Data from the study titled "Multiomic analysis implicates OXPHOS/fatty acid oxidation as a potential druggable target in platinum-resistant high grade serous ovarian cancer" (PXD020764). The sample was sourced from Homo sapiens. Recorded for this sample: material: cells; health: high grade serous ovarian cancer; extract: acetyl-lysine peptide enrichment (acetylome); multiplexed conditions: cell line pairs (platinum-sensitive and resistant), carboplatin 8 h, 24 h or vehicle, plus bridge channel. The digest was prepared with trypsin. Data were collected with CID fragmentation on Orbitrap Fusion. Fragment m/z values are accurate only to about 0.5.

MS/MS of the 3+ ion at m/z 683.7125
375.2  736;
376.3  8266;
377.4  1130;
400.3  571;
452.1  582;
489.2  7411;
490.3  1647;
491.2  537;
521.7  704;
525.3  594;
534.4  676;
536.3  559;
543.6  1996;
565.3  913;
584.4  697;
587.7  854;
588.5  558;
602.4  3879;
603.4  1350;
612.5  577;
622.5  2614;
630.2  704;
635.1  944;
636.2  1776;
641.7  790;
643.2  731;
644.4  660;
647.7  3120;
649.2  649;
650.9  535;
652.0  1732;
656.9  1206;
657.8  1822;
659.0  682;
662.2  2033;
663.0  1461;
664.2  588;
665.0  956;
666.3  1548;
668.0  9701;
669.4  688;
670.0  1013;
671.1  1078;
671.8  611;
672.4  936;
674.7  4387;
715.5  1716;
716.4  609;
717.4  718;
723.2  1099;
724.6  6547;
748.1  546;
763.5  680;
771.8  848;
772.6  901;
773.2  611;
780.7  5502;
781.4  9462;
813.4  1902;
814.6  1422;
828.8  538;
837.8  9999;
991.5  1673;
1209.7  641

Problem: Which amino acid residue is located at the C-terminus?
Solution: K, that is, lysine.

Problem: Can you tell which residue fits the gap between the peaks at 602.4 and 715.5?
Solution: The spacing of 113.1 matches leucine or isoleucine (L/I), whose residue mass is 113.1.

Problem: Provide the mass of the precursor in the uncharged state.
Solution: 2048.116 Da, i.e. (m/z − 1.00728) × 3.

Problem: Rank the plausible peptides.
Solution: (+229.16)-AVNEK(+42.01)SC(+57.02)NC(+57.02)LLLK(+229.16) (almost certain, 99%)

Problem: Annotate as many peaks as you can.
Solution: y1+ (376.3), y2+ (489.2), y3+ (602.4), y4+ (715.5), b2+ (400.3), b4+ (643.2), b5+ (813.4), b8++ (587.7), b9++ (668.0), b10++ (724.6), b11++ (780.7), b12++ (837.8), y3-H2O+ (584.4), b7-H2O++ (521.7), b11-H2O++ (771.8), y1+ isotope (377.4), y2+ isotope (490.3), y3+ isotope (603.4), y4+ isotope (716.4)

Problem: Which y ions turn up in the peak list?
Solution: y1, y2, y3 and y4.

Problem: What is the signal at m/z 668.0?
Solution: m/z 668.0: b9++, the first 9 residues (AVNEKSCNC), charge 2+.

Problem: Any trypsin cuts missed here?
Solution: Missed cleavages: none.

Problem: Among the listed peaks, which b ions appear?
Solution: b2, b4, b5, b8, b9, b10, b11 and b12.